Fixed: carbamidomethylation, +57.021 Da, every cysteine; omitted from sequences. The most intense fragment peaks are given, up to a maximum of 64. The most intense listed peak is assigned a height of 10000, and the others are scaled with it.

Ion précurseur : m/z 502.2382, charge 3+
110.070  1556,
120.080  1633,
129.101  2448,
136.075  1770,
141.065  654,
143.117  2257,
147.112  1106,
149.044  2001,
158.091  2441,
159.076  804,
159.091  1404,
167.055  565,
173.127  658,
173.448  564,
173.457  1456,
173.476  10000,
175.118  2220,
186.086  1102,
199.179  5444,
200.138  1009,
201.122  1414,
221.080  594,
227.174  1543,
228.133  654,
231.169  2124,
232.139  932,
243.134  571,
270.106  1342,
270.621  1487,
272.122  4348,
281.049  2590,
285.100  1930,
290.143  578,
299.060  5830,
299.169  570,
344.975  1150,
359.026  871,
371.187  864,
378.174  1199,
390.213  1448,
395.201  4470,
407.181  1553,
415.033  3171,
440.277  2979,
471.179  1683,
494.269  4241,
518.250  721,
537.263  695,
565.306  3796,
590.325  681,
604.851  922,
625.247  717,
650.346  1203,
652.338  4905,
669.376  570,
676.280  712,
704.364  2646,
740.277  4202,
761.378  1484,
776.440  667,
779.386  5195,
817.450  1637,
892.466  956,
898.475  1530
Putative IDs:
1. HM(+15.99)WPGDLSAVYGR (confident)
Calculated mass: 1503.6929 Da
Matched intensity: 33%
Backbone bonds with an ion: 10 of 12
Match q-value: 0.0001
Precursor neutral mass: 1503.693 Da
Residues whose order the peaks leave open: H1-M2, P4-G5
Explained peaks: 175.118 [y1+], 232.139 [y2+], 395.201 [y3+], 494.269 [y4+], 565.306 [y5+], 652.338 [y6+], 285.100 [b2+], 471.179 [b3+], 625.247 [b5+], 740.277 [b6+], 158.091 [y1-NH3+], 378.174 [y3-NH3+], 407.181 [b3-CH4SO+], 676.280 [b6-CH4SO+], 270.106 [internal PGD], 110.070 [imm. H], 136.075 [imm. Y], 159.091 [imm. W]

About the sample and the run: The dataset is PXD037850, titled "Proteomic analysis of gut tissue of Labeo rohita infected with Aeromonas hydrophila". Sample organism: Labeo rohita. Recorded for this sample: material: intestine tissue; treatment: vehicle (PBS injection); time: 48 hours post infection. Peptides were produced with trypsin as the protease. Run on Orbitrap Fusion, fragmented with HCD.